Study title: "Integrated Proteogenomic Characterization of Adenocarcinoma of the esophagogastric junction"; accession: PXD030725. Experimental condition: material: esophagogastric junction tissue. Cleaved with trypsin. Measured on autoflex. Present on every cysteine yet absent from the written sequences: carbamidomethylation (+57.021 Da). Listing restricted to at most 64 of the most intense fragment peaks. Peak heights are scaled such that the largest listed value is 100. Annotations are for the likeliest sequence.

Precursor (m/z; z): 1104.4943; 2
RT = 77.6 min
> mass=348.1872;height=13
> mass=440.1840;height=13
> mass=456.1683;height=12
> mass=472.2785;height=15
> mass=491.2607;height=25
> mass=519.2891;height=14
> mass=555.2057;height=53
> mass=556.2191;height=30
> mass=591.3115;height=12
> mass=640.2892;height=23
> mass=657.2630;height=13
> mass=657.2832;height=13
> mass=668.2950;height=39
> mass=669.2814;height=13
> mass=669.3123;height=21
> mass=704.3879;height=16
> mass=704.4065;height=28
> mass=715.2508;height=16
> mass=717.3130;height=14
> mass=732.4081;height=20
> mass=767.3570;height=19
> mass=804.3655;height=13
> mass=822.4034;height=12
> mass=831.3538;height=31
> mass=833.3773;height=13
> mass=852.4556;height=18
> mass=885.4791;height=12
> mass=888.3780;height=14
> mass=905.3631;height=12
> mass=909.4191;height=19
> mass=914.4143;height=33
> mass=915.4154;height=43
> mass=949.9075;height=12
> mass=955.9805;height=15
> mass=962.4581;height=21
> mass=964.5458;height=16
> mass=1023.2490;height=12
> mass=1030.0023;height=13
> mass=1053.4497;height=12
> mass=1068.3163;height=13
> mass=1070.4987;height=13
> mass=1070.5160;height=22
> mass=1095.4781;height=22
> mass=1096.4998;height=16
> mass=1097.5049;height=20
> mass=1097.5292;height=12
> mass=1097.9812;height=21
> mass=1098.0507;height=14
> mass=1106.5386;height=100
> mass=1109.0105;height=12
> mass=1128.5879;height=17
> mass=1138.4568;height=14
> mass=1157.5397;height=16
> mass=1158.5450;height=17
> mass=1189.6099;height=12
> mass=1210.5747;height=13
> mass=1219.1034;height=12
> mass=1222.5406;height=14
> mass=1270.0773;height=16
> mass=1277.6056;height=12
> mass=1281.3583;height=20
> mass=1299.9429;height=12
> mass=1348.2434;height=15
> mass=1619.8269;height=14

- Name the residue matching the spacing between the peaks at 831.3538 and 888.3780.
  The match is glycine (G): gap 57.0242, residue mass 57.0215.

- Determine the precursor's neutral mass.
  The value is 2206.974 Da, the product of (m/z − 1.00728) and 2.

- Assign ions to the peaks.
  - b3, 440.18
- b4, 555.21
- b5, 668.30
- y7, 767.36
- b6, 831.35
- b7, 888.38
- y8, 914.41
- y10, 1070.52
- prec-H2O^2, 1095.48
- b9, 1138.46
- y11, 1157.54
- y11 isotope, 1158.55

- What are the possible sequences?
  1. YFEDIYGYSGVFICGPSPH (very high)

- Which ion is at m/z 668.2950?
  The peak at m/z 668.2950 is the ion b5, which here means the first 5 residues (YFEDI), charge 1+.